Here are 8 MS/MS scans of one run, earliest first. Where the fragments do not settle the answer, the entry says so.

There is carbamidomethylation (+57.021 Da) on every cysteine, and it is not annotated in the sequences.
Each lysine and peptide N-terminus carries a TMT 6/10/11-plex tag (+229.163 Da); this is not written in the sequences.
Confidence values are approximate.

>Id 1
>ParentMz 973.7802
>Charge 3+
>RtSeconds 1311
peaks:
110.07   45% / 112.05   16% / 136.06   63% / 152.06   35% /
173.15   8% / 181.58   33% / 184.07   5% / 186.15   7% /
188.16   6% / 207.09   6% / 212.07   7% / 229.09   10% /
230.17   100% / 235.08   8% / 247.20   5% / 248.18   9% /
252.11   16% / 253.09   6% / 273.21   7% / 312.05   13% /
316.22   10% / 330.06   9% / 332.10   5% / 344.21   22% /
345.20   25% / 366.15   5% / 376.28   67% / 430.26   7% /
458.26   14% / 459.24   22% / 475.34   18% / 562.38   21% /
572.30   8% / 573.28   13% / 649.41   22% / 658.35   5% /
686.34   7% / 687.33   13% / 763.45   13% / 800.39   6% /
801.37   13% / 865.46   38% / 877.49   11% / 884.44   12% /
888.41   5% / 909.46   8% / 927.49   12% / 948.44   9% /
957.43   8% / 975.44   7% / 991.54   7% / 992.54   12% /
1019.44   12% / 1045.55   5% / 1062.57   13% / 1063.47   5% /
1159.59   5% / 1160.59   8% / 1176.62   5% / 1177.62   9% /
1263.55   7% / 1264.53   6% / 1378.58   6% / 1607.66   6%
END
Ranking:
1. NN[Deamidated]NNNSSSSNNNNHNANNNSSVK via the M+1 peak | 30%
2. N[Deamidated]NNNNSSSSNNNNHNANNNSSVK via the M+1 peak | 25%
3. NNN[Deamidated]NNSSSSNNNNHNANNNSSVK via the M+1 peak | 20%
4. NNNN[Deamidated]NSSSSNNNNHNANNNSSVK via the M+1 peak | 10%
Assigned peaks under the best match:
110.07 imm H
230.17 intact tag
316.22 a1
344.21 b1
366.15 int NNH
376.28 y1
459.24 b2
475.34 y2
562.38 y3
573.28 b3
649.41 y4
687.33 b4
763.45 y5
801.37 b5
877.49 y6
888.41 b6
957.43 b7-H2O
975.44 b7
991.54 y7
992.54 y7+i
1045.55 y8-NH3
1062.57 y8
1159.59 y9-NH3
1160.59 y9-NH3+i
1176.62 y9
1177.62 y9+i
1263.55 b10

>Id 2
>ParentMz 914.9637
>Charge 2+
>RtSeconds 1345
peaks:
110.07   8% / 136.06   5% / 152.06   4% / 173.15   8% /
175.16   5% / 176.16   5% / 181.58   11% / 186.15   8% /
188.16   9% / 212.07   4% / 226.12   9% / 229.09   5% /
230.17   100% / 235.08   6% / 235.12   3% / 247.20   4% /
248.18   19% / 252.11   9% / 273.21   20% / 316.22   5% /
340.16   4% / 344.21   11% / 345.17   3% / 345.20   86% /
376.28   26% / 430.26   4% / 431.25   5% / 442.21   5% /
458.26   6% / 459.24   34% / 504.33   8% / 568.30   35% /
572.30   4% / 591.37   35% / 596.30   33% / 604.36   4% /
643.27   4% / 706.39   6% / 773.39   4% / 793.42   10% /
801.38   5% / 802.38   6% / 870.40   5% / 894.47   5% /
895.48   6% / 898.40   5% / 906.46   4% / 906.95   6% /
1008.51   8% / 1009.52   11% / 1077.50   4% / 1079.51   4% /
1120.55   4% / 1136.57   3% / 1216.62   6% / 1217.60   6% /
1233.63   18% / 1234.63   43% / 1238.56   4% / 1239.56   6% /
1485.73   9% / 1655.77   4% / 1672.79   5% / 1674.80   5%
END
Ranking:
1. N[Deamidated]NHPQNTSDSQK | 75%
2. NN[Deamidated]HPQNTSDSQK | 25%
Same sequence; the site is what is uncertain.
Assigned peaks under the best match:
110.07 imm H
226.12 int PQ
230.17 intact tag
235.12 int HP
252.11 int NH
340.16 int PQN
345.20 b1
376.28 y1
431.25 a2
442.21 b2-NH3
459.24 b2
504.33 y2
568.30 a3
591.37 y3
596.30 b3
643.27 int PQNTSD
706.39 y4
793.42 y5
894.47 y6
906.46 p-NH3²⁺
906.95 p-NH3²⁺+i
1008.51 y7
1136.57 y8
1233.63 y9
1238.56 b9

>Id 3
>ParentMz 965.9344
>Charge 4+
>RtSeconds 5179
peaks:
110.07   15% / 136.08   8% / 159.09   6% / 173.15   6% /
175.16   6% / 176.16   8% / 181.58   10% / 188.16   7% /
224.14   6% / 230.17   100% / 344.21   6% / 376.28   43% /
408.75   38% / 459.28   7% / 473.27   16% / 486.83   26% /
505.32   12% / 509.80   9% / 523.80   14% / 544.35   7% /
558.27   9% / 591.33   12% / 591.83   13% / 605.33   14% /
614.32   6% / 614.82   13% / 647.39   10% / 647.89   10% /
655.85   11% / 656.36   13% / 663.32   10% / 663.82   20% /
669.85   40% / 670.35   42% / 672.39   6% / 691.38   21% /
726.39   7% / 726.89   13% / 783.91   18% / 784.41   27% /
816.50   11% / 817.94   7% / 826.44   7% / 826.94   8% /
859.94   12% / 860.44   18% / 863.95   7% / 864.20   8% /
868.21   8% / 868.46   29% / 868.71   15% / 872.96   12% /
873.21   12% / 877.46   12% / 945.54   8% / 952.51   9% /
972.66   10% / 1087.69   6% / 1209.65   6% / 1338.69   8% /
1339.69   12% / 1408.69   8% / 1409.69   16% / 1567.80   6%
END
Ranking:
1. NKDETYEIDS[Phospho]T[Phospho]VENDS[Phospho]HDGS[Phospho]LKK | 85%
Modifications: phosphorylation on S10, phosphorylation on T11, phosphorylation on S16 and phosphorylation on S20
Molecular formula: C140[13C]16H254N34[15N]4O66P4
Residues whose order the peaks leave open: K2-D3, S10-K22
Assigned peaks:
110.07 imm H
136.08 imm Y
230.17 intact tag
344.21 b1
376.28 y1
408.75 b3²⁺
473.27 b4²⁺
486.83 y5-H3PO4²⁺
523.80 b5²⁺
544.35 y6-H3PO4²⁺
605.33 b6²⁺
669.85 b7²⁺
670.35 b7²⁺+i
726.39 b8²⁺
783.91 b9²⁺
784.41 b9²⁺+i
816.50 b3
945.54 b4
972.66 y5-H3PO4
1087.69 y6-H3PO4
1209.65 b6
1338.69 b7
1339.69 b7+i

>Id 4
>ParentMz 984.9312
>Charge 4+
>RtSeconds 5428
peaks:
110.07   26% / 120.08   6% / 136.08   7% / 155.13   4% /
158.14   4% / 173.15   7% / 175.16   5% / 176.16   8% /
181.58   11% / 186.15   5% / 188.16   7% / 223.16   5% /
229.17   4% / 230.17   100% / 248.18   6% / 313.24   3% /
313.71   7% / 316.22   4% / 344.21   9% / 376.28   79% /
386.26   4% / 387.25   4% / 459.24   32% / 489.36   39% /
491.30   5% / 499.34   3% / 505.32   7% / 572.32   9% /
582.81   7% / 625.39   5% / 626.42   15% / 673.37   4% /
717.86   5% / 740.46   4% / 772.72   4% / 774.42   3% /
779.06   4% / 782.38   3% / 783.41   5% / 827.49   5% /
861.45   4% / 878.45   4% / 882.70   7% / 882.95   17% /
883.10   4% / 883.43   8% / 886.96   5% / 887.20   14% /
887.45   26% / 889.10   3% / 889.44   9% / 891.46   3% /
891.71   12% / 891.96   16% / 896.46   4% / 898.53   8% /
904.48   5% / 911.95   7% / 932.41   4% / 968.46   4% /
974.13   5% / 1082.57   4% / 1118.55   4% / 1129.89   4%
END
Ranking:
1. NDITTSFRSNS[Phospho]EKS[Phospho]S[Phospho]QEFS[Phospho]DASNHIK | 55%
2. NDITTSFRS[Phospho]NSEKS[Phospho]S[Phospho]QEFS[Phospho]DASNHIK | 35%
Same sequence; the site is what is uncertain.
Assigned peaks under the best match:
110.07 imm H
120.08 imm F
230.17 intact tag
313.71 y3²⁺
316.22 a1
344.21 b1
376.28 y1
459.24 b2
489.36 y2
572.32 b3
582.81 b8²⁺
626.42 y3
673.37 b4
717.86 b11-H3PO4²⁺
740.46 y4
774.42 b5
782.38 b12-H3PO4²⁺
827.49 y5
861.45 b6
898.53 y6
1082.57 y8-H3PO4

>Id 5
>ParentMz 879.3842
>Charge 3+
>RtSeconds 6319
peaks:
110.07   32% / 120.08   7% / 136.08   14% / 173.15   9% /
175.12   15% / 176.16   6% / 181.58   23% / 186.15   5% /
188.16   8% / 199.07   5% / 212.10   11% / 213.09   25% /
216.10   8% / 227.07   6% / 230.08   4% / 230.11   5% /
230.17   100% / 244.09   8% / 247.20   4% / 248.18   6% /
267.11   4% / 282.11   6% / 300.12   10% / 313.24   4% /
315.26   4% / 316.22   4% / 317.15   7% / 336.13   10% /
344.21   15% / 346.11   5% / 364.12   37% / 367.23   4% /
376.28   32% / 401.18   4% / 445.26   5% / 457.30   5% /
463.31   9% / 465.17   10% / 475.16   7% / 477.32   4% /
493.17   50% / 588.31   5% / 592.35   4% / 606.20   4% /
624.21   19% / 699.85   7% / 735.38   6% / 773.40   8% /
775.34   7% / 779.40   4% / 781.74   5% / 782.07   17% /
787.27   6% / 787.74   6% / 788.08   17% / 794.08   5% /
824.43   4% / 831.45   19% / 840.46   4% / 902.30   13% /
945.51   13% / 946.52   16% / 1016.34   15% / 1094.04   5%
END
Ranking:
1. NTS[Phospho]S[Phospho]NKCNS[Phospho]PIFGINER | 75%
Assigned peaks:
120.08 imm F
175.12 y1
230.17 intact tag
316.22 a1
344.21 b1
401.18 y3-NH3
445.26 b2
588.31 y5
735.38 y6
945.51 y8

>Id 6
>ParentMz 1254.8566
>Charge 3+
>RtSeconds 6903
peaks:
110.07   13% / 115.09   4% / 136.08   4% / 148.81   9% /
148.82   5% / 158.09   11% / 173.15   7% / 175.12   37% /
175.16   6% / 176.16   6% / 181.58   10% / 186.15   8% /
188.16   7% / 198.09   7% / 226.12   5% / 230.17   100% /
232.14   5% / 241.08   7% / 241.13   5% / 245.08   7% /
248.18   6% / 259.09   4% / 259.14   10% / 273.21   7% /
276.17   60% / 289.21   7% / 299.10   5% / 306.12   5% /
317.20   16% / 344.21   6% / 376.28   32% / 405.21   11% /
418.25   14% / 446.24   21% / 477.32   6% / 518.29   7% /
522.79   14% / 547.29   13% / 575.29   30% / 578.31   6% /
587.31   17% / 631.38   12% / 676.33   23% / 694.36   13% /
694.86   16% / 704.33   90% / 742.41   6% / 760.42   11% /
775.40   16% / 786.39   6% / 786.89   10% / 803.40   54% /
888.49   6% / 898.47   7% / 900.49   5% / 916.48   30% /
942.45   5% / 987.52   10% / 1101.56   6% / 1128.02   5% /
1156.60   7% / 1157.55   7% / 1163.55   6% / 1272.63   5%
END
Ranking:
1. SEEEVIANDS[Phospho]S[Phospho]NTNVDS[Phospho]DVDEQRELLETR | 45%
2. SEEEVIANDS[Phospho]SNT[Phospho]NVDS[Phospho]DVDEQRELLETR | 30%
3. SEEEVIANDSS[Phospho]NT[Phospho]NVDS[Phospho]DVDEQRELLETR | 20%
Same sequence; the site is what is uncertain.
Assigned peaks under the best match:
158.09 y1-NH3
175.12 y1
230.17 intact tag
241.08 int EE-H2O
245.08 int DE
259.09 int EE
259.14 y2-NH3
276.17 y2
289.21 a1
317.20 b1
405.21 y3
418.25 a2
446.24 b2
518.29 y4
522.79 y8²⁺
547.29 a3
575.29 b3
578.31 y9-H2O²⁺
587.31 y9²⁺
631.38 y5
676.33 a4
694.36 y11²⁺
694.86 y11²⁺+i
704.33 b4
742.41 y6-H2O
760.42 y6
775.40 a5
786.39 y13-H3PO4²⁺
786.89 y13-H3PO4²⁺+i
803.40 b5
888.49 a6
898.47 b6-H2O
916.48 b6
987.52 b7
1101.56 b8
1156.60 y9-NH3

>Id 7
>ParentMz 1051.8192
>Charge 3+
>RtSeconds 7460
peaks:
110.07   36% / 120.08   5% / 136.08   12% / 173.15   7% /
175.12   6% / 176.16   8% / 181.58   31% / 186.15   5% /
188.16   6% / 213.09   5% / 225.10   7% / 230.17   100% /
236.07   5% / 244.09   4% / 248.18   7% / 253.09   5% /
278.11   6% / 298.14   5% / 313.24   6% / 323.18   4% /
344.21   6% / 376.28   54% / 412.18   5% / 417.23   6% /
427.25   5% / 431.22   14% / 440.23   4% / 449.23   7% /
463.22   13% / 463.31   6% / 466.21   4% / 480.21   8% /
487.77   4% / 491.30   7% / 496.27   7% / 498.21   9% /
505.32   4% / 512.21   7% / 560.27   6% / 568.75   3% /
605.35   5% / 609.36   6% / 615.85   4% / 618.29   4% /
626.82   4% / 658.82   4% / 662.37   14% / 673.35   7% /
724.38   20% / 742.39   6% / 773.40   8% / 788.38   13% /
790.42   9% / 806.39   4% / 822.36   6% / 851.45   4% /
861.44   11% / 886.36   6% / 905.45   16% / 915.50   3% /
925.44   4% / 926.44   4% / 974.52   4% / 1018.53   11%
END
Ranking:
1. M[Oxidation]NS[Phospho]IDHIYNIDS[Phospho]LNVIDQGNDK via the M+1 peak | 55%
2. M[Oxidation]NS[Phospho]IDHIY[Phospho]NIDSLNVIDQGNDK via the M+1 peak | 45%
Same sequence; the site is what is uncertain.
Assigned peaks under the best match:
110.07 imm H
136.08 imm Y
230.17 intact tag
376.28 y1
427.25 b2-CH4SO
463.22 b6-H3PO4²⁺
491.30 y2
512.21 b6²⁺
560.27 b3-H3PO4
568.75 b7²⁺
605.35 y3
662.37 y4
673.35 b4-H3PO4
773.40 y5-NH3
788.38 b5-H3PO4
790.42 y5
822.36 b5-CH4SO
886.36 b5
905.45 y6
925.44 b6-H3PO4
926.44 b6-H3PO4+i
1018.53 y7

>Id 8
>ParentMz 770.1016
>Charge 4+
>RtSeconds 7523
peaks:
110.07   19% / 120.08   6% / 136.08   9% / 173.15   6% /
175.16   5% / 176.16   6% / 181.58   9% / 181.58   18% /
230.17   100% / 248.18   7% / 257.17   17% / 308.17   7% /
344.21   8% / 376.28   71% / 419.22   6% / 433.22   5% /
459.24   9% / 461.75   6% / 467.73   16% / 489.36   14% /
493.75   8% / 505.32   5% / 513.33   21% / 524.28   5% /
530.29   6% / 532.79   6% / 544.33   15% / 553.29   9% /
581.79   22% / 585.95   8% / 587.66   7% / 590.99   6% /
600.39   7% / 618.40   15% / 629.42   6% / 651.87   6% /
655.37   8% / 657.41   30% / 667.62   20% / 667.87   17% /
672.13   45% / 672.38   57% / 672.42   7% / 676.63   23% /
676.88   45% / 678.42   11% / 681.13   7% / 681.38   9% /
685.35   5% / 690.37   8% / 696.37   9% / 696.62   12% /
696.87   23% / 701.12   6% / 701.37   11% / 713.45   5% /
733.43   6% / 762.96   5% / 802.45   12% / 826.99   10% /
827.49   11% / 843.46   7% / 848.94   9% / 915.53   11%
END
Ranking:
1. NDRSYS[Phospho]LDS[Phospho]KS[Phospho]IIS[Phospho]DELK | 95%
Modifications: phosphorylation on S6, phosphorylation on S9, phosphorylation on S11 and phosphorylation on S14
Molecular formula: C111[13C]12H208N27[15N]3O52P4
Residues whose order the peaks leave open: S4-Y5, S6-S14
Assigned peaks:
136.08 imm Y
230.17 intact tag
308.17 b3²⁺
344.21 b1
376.28 y1
433.22 b5²⁺
459.24 b2
467.73 b6-H3PO4²⁺
489.36 y2
524.28 b7-H3PO4²⁺
581.79 b8-H3PO4²⁺
600.39 y3-H2O
618.40 y3
685.35 b4-NH3
733.43 y4
802.45 y5-H3PO4
915.53 y6-H3PO4

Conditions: Sampled organism(s): Plasmodium falciparum 3D7. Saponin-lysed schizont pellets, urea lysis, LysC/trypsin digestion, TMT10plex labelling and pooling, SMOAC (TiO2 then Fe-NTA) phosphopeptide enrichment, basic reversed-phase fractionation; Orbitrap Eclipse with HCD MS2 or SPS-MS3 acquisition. Experimental condition: strain: 3D7 DiCre PP7-HA:loxP; material: schizonts (saponin-lysed parasite pellet); medium: RPMI 1640 with Albumax II in human erythrocytes; extract: SMOAC phosphopeptide enrichment, basic reversed-phase fractionation; tmt channels: vehicle (DMSO) vs rapamycin-induced PP7 disruption, 5 each; fraction: fraction 4. Cleaved with trypsin. The measurements used Orbitrap Eclipse as the mass spectrometer and HCD for fragmentation.